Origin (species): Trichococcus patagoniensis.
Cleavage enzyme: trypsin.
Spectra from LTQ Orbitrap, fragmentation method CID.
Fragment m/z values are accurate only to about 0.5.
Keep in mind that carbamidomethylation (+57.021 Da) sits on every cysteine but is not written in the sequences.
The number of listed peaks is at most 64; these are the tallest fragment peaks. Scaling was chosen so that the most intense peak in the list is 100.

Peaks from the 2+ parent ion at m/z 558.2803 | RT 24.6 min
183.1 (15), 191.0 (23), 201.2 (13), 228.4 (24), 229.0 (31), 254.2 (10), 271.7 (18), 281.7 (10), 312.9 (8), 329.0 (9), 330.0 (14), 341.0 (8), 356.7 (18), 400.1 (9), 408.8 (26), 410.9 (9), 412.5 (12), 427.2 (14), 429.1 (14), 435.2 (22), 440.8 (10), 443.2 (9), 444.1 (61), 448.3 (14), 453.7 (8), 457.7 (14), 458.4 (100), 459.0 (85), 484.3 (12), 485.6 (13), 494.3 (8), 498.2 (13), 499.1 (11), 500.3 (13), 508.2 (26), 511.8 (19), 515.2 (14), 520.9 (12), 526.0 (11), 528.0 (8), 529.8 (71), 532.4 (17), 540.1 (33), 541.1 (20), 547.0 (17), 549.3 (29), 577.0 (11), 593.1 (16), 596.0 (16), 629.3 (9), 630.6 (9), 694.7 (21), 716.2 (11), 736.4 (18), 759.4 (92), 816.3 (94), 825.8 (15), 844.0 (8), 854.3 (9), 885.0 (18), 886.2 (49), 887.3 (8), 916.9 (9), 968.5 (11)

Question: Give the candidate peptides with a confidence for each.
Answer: DLAGPDFQPR (prob. 99%)

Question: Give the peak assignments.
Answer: 229.0 b_2 | 329.0 a_4 | 400.1 y_3 | 408.8 y_7^2 | 444.1 y_8^2 | 547.0 y_4 | 549.3 parent-18^2 | 716.2 b_7 | 759.4 y_6 | 816.3 y_7 | 844.0 b_8

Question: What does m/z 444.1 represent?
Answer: The ion y_8^2 gives the peak at m/z 444.1; it corresponds to the last 8 residues (AGPDFQPR), charge 2+.

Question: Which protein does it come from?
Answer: GTPase HflX (hflX, A0A2T5IKH8), residues 319 to 328.